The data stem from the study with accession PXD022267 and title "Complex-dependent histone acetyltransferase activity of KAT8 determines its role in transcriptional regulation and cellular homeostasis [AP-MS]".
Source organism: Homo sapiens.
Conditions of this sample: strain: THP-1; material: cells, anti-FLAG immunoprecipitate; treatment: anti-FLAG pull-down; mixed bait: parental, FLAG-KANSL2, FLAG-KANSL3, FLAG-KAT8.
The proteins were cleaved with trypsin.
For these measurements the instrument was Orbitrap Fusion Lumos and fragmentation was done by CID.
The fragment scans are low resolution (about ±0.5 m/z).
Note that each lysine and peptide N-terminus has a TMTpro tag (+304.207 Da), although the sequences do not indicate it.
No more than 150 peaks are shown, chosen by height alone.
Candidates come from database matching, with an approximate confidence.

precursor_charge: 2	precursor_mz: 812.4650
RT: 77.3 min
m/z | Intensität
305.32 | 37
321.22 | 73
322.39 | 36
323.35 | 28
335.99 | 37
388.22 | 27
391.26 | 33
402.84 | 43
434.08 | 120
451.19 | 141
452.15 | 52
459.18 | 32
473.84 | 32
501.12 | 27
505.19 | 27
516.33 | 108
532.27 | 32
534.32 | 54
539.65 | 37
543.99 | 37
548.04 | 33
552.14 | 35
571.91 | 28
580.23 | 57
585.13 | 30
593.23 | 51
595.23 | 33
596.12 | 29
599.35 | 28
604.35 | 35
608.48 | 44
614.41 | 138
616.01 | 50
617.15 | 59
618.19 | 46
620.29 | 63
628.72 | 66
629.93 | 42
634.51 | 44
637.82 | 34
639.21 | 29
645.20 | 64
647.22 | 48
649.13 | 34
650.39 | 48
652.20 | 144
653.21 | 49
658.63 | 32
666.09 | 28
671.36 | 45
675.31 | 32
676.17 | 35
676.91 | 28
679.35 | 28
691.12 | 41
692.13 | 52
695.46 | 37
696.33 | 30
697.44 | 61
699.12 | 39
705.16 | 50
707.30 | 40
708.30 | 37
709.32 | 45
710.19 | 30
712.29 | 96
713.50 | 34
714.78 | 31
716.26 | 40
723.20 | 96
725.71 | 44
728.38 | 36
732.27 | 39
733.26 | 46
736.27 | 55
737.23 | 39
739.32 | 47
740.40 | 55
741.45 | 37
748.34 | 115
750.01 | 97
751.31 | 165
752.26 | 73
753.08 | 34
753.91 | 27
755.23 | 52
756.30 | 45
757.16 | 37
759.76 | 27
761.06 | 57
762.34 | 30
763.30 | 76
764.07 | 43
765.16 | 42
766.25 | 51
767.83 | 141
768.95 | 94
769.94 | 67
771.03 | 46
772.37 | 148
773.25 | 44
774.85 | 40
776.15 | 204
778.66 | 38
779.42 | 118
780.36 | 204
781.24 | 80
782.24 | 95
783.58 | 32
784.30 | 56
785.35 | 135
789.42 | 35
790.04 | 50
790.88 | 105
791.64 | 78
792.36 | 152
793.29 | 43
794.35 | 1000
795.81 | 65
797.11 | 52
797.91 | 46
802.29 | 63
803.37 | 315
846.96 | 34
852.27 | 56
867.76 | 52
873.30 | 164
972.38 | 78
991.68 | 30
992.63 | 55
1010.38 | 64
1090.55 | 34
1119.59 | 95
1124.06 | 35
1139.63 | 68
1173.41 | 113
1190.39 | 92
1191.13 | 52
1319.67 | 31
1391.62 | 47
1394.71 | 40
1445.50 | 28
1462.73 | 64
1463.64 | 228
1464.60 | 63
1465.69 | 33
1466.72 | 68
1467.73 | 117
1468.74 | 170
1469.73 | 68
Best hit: EAFVTSAYK
Confidence: confident
PTMs: only the fixed ones; Formula: C63[13C]14H120N12[15N]4O21; Precursor mass error: -0.7 ppm; Explained intensity: 20%; Bond coverage: 7 of 8; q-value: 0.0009; Protein match: Nuclear speckle splicing regulatory protein 1 (NSRP1, Q9H0G5); Stretches of unproven order: S6-A7
Peak identities:
803.37	parent-H2O++
751.31	b4
873.30	y5
772.37	y4
652.20	b3
451.19	y1
614.41	y2
434.08	b1
1173.41	b8
1119.59	y7
972.38	y6
752.26	b4 13C
1010.38	b7
852.27	b5
452.15	y1 13C
653.21	b3 13C
733.26	b4-H2O
773.25	y4 13C
505.19	b2